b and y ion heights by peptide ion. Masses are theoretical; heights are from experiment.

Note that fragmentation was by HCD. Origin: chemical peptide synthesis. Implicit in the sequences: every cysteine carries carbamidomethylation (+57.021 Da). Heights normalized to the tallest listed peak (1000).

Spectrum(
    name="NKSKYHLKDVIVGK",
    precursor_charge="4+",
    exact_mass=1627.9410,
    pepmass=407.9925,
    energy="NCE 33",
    data=[(147.1128,480,"y1"),(152.1050,20,"y3++"),(204.1343,1000,"y2"),(208.6470,30,"y4++"),(243.1452,80,"b2"),(303.2027,730,"y3"),(330.1772,30,"b3"),(372.2050,80,"b9+++"),(379.7008,30,"b6++"),(405.2278,40,"b10+++"),(416.2867,160,"y4"),(433.9310,110,"y11+++"),(436.2429,30,"b7++"),(462.9417,20,"y12+++"),(500.2903,60,"b8++"),(504.8137,40,"y9++"),(515.3552,40,"y5"),(557.8038,130,"b9++"),(586.3453,40,"y10++"),(607.3380,140,"b10++"),(871.4785,40,"b7")]
)

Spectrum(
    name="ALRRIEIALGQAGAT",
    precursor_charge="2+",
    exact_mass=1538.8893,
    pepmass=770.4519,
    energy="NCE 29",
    data=[(120.0655,40,"y1"),(185.1284,20,"b2"),(191.1026,30,"y2"),(319.1612,50,"y4"),(341.2296,40,"b3"),(426.7743,10,"b7++"),(447.2198,20,"y5"),(462.2929,50,"b8++"),(497.3307,40,"b4"),(504.2412,40,"y6"),(518.8349,100,"b9++"),(547.3456,110,"b10++"),(610.4147,20,"b5"),(611.3749,280,"b11++"),(617.3253,30,"y7"),(646.8935,190,"b12++"),(675.4042,300,"b13++"),(678.3913,20,"y13++"),(688.3624,30,"y8"),(710.9228,430,"b14++"),(734.9333,20,"y14++"),(739.4573,1000,"b6"),(801.4465,30,"y9"),(852.5414,20,"b7"),(923.5785,30,"b8"),(1036.6626,20,"b9"),(1093.6841,20,"b10"),(1199.6743,30,"y12")]
)

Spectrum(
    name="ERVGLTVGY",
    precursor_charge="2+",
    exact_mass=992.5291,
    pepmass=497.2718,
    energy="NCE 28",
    data=[(182.0812,790,"y1"),(239.1026,990,"y2"),(286.1510,40,"b2"),(328.6899,20,"b6++"),(338.1711,100,"y3"),(378.2242,20,"b7++"),(385.2194,20,"b3"),(406.7349,30,"b8++"),(439.2187,20,"y4"),(442.2408,20,"b4"),(555.3250,150,"b5"),(656.3726,510,"b6"),(755.4410,1000,"b7"),(812.4625,680,"b8")]
)

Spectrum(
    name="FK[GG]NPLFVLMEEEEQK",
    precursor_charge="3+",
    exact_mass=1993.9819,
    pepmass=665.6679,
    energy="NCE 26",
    data=[(147.1128,90,"y1"),(275.1714,50,"y2"),(301.1583,10,"b4++"),(357.7003,90,"b5++"),(390.2136,20,"b2"),(404.2140,60,"y3"),(431.2345,420,"b6++"),(461.6948,140,"y7++"),(480.7687,490,"b7++"),(504.2565,80,"b3"),(518.2368,120,"y8++"),(533.2566,100,"y4"),(537.3107,160,"b8++"),(567.7710,30,"y9++"),(601.3093,40,"b4"),(602.8310,60,"b9++"),(662.2991,240,"y5"),(667.3523,30,"b10++"),(714.3933,310,"b5"),(791.3417,610,"y6"),(861.4617,590,"b6"),(922.3823,1000,"y7"),(960.5302,590,"b7"),(1035.4663,500,"y8"),(1073.6143,160,"b8"),(1134.5347,150,"y9"),(1204.6547,20,"b9"),(1281.6031,110,"y10")]
)

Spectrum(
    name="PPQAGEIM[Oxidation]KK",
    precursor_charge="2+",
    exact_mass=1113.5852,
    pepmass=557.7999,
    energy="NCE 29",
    data=[(147.1128,170,"y1"),(195.1128,40,"b2"),(275.2078,100,"y2"),(323.1714,40,"b3"),(394.2085,30,"b4"),(460.7471,30,"y8++"),(509.2735,1000,"y9++"),(580.2725,90,"b6"),(693.3566,110,"b7"),(721.3913,40,"y6"),(792.4284,160,"y7"),(840.3920,100,"b8"),(920.4870,80,"y8"),(968.4870,80,"b9"),(1017.5397,120,"y9")]
)

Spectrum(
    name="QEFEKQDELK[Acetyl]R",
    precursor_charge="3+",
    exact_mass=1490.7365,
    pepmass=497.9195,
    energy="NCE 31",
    data=[(175.1190,400,"y1"),(258.1085,50,"b2"),(345.2245,580,"y2"),(458.3085,850,"y3"),(479.7694,650,"y7++"),(544.2908,270,"y8++"),(587.3511,550,"y4"),(617.8250,570,"y9++"),(662.3144,130,"b5"),(682.3463,50,"y10++"),(702.3781,1000,"y5"),(830.4366,510,"y6"),(958.5316,140,"y7")]
)

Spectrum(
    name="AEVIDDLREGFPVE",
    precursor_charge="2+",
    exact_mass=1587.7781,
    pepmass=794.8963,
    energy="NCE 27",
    data=[(148.0604,50,"y1"),(201.0870,450,"b2"),(247.1288,60,"y2"),(300.1554,410,"b3"),(344.1816,890,"y3"),(413.2395,50,"b4"),(491.2500,70,"y4"),(528.2664,20,"b5"),(549.7749,30,"b10++"),(623.3091,70,"b11++"),(721.3698,40,"b13++"),(833.4152,120,"y7"),(912.4785,80,"b8"),(946.4993,160,"y8"),(1041.5211,50,"b9"),(1061.5262,140,"y9"),(1098.5426,140,"b10"),(1176.5531,410,"y10"),(1245.6110,1000,"b11"),(1289.6372,300,"y11"),(1388.7056,70,"y12"),(1441.7322,30,"b13")]
)

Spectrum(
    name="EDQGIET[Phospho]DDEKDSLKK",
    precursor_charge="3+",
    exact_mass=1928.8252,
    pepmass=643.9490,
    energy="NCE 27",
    data=[(147.1128,120,"y1"),(245.0768,70,"b2"),(373.1354,50,"b3"),(424.2478,70,"y7++"),(430.1569,30,"b4"),(475.3239,90,"y4"),(481.7613,60,"y8++"),(539.2748,50,"y9++"),(590.3508,40,"y5"),(629.7817,60,"y10++"),(694.3030,550,"y11++"),(750.8451,170,"y12++"),(779.3558,1000,"y13++"),(843.3851,40,"y14++"),(900.8986,50,"y15++")]
)

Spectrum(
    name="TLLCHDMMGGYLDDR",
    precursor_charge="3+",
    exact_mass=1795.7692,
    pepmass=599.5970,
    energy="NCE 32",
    data=[(175.1190,350,"y1"),(215.1390,380,"b2"),(259.6321,40,"y4++"),(290.1459,810,"y2"),(328.2231,30,"b3"),(341.1638,50,"y5++"),(370.6734,80,"b6++"),(405.1729,430,"y3"),(436.1937,20,"b7++"),(463.7055,60,"y8++"),(518.2569,540,"y4"),(625.3126,20,"b5"),(655.2686,330,"y11++"),(681.3203,170,"y5"),(735.2839,160,"y12++"),(738.3417,280,"y6"),(740.3396,260,"b6"),(791.8260,260,"y13++"),(795.3632,1000,"y7"),(848.3680,50,"y14++"),(871.3801,240,"b7"),(926.4036,260,"y8"),(1002.4205,40,"b8"),(1057.4441,140,"y9"),(1059.4420,50,"b9"),(1116.4635,80,"b10"),(1172.4711,170,"y10"),(1279.5269,10,"b11"),(1309.5300,60,"y11")]
)

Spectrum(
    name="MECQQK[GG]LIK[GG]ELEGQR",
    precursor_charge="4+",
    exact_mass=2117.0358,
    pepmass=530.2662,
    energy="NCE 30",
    data=[(175.1190,150,"y1"),(261.0904,250,"b2"),(301.6665,50,"y5++"),(303.1775,40,"y2"),(360.1990,780,"y3"),(421.1210,120,"b3"),(460.1917,90,"b6++"),(481.2756,60,"y10+++"),(487.2567,480,"y7++"),(489.2416,1000,"y4"),(516.7337,50,"b7++"),(543.7988,310,"y8++"),(549.1796,80,"b4"),(600.3408,220,"y9++"),(602.3256,590,"y5"),(619.9915,130,"y13+++"),(677.2382,160,"b5"),(721.4097,100,"y10++"),(731.3682,500,"y6"),(758.8660,40,"b10++"),(785.4390,40,"y11++"),(919.3760,60,"b6"),(973.5061,220,"y7"),(1032.4601,40,"b7"),(1145.5442,30,"b8")]
)

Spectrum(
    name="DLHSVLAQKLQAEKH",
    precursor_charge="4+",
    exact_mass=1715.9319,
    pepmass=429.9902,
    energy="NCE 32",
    data=[(156.0768,1000,"y1"),(207.1108,33,"y3++"),(229.1183,164,"b2"),(284.1717,82,"y2"),(351.5331,16,"y9+++"),(363.2007,33,"y6++"),(366.1772,229,"b3"),(413.2143,66,"y3"),(427.2481,148,"y7++"),(453.2092,229,"b4"),(484.2514,131,"y4"),(491.2774,131,"y8++"),(496.9476,33,"y13+++"),(526.7960,492,"y9++"),(552.2776,246,"b5"),(583.3380,98,"y10++"),(612.3100,82,"y5"),(665.3617,115,"b6"),(725.3940,180,"y6"),(853.4890,115,"y7")]
)

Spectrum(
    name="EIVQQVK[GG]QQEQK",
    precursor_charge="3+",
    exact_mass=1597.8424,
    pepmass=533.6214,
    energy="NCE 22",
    data=[(147.1128,60,"y1"),(243.1339,100,"b2"),(275.1714,50,"y2"),(330.6692,40,"y5++"),(342.2024,30,"b3"),(404.2140,50,"y3"),(451.7382,540,"y6++"),(470.2609,40,"b4"),(501.2724,270,"y7++"),(532.2725,130,"y4"),(534.2958,90,"b8++"),(565.3016,390,"y8++"),(598.3195,50,"b5"),(629.3309,790,"y9++"),(660.3311,310,"y5"),(678.8651,1000,"y10++"),(697.3879,30,"b6"),(735.4072,20,"y11++"),(902.4690,60,"y6"),(1001.5374,20,"y7"),(1129.5961,20,"y8")]
)

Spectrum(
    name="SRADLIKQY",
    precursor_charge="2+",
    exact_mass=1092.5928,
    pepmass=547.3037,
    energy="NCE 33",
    data=[(182.0812,190,"y1"),(244.1404,30,"b2"),(310.1397,130,"y2"),(392.7374,20,"b7++"),(430.2045,330,"b4"),(438.2347,100,"y3"),(456.7667,470,"b8++"),(543.2885,500,"b5"),(656.3726,770,"b6"),(784.4676,1000,"b7"),(912.5261,20,"b8")]
)